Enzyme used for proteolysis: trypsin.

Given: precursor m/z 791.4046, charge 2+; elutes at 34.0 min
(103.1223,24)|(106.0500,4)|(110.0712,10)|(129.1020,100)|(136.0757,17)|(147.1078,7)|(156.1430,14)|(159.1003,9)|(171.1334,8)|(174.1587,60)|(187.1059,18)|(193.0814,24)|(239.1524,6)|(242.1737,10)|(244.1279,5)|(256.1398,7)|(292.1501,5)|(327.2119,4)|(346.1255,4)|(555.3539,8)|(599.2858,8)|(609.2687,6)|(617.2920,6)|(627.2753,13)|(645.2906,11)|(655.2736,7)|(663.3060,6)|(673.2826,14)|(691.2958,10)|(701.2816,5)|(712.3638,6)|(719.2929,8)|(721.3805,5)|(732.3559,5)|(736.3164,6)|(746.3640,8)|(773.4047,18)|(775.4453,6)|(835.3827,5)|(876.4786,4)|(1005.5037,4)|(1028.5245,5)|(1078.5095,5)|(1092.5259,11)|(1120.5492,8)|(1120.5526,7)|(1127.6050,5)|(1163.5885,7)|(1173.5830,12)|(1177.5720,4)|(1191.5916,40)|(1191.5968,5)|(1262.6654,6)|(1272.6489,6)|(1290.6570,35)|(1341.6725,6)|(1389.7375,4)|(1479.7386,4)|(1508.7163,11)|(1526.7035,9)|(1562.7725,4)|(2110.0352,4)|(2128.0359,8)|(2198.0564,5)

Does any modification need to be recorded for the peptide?
Modifications to report: none.

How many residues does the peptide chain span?
Number of residues: 15.

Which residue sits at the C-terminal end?
Serine, S.

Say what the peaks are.
m/z 106.0500: y1
m/z 136.0757: Y immonium
m/z 193.0814: y2
m/z 292.1501: y3
m/z 346.1255: internal TED
m/z 555.3539: b5
m/z 775.4453: b7
m/z 876.4786: b8
m/z 1120.5526: b10
m/z 1163.5885: a11
m/z 1173.5830: b11-H2O
m/z 1191.5916: b11
m/z 1262.6654: a12
m/z 1272.6489: b12-H2O
m/z 1290.6570: b12
m/z 1389.7375: b13

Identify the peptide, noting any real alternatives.
LKDVVGYTEDAVVSS [0.98]

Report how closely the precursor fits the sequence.
The mass error is +0.8 ppm, as the calculated m/z is 791.4040.

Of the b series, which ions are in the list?
b5, b7, b8, b10, b11, b12 and b13.

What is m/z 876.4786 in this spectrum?
Ion: b8. m/z: 876.4786. Corresponds to the first 8 residues (LKDVVGYT), charge 1+.

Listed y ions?
y1, y2 and y3.